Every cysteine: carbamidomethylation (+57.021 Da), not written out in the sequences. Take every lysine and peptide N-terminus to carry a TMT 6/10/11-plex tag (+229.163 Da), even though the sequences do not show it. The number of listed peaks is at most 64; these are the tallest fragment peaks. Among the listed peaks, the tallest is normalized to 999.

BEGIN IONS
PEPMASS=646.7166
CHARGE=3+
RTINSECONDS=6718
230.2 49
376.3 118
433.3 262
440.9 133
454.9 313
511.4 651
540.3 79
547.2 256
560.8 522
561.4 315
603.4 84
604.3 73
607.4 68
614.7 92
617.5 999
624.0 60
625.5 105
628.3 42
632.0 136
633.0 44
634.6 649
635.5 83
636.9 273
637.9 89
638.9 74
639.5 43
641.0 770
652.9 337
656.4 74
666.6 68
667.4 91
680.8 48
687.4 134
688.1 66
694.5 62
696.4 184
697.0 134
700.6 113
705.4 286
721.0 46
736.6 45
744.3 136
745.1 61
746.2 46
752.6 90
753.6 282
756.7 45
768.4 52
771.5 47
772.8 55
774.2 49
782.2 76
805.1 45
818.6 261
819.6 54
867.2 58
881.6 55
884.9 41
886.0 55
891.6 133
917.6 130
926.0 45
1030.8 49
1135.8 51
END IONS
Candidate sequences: {"QINWHLVLASNGK": "99%"}
Explained intensity: 67%
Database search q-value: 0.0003
Organism: Homo sapiens
Neutral mass: 1937.128 Da
Assigned peaks: [(617.5, "b(8)++"), (641.0, "parent-H2O+++"), (511.4, "b(6)++"), (634.6, "y(4)"), (560.8, "b(7)++"), (652.9, "b(9)++"), (454.9, "b(5)++"), (705.4, "y(5)"), (753.6, "b(11)++ or b(4)-H2O"), (433.3, "y(2)"), (818.6, "y(6)"), (547.2, "y(3)"), (696.4, "b(10)++"), (744.3, "b(11)-H2O++"), (687.4, "y(5)-H2O or b(10)-H2O++"), (891.6, "b(5)-NH3"), (917.6, "y(7)"), (376.3, "y(1)"), (635.5, "y(4) isotope"), (819.6, "y(6) isotope"), (1030.8, "y(8)"), (771.5, "b(4)")]

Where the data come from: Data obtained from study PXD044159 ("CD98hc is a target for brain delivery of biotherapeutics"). The analysed material came from Homo sapiens. Protease used: trypsin. Mass spectrometer Orbitrap Fusion, fragmentation CID. Fragment m/z values are accurate only to about 0.5.